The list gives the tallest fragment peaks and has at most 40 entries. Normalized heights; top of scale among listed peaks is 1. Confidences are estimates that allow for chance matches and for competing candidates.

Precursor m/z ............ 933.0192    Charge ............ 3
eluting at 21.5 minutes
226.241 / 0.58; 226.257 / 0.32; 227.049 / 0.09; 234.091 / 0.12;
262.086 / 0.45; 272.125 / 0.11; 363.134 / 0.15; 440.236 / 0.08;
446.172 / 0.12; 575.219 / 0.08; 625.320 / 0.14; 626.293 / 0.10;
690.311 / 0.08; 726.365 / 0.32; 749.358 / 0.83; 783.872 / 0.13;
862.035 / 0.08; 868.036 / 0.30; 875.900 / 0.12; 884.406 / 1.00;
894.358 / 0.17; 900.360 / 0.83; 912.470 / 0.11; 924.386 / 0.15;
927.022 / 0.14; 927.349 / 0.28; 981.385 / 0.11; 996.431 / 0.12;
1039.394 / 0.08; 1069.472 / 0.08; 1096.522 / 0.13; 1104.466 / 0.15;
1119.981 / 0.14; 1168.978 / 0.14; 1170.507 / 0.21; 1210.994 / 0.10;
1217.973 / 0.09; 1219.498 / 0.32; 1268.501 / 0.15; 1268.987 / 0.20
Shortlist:
#1 TC[Carbamidomethyl]TTEQDGNES[Phospho]DGKS[Phospho]DSVTGGAHQR (85%)
#2 none of these (15%)
Molecular formula: C100H163N35O53P2S | Calculated mass: 2796.0331 Da | Matched intensity: 43% | Observed mass: 2796.036 Da | Stretches of unproven order: T1-C2, T4-D7, G8-D12, G13-D16, S17-V18, G20-A22, H23-R25
Annotated peaks: 234.091: a2, 262.086: b2, 363.134: b3, 440.236: y3, 446.172: b4-H2O, 575.219: b5-H2O, 625.320: y6, 690.311: y13^2+, 726.365: y7, 900.360: p-H3PO4^3+, 912.470: y9, 927.022: p-H2O^3+, 927.349: p-NH3^3+, 981.385: y18^2+, 1096.522: y11-H3PO4, 1168.978: y22-H3PO4^2+, 1217.973: y22^2+, 1219.498: y23-H3PO4^2+, 1268.501: y23^2+

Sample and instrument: Organism: Arabidopsis thaliana. Sample conditions: strain: Col-0; genotype: wild type; material: shoot; treatment: abscisic acid (ABA); dose: 50 µM; time: 90 min; extract: phosphopeptide enrichment (HAMMOC). Protease used: trypsin. Spectra from Q Exactive, fragmentation method HCD.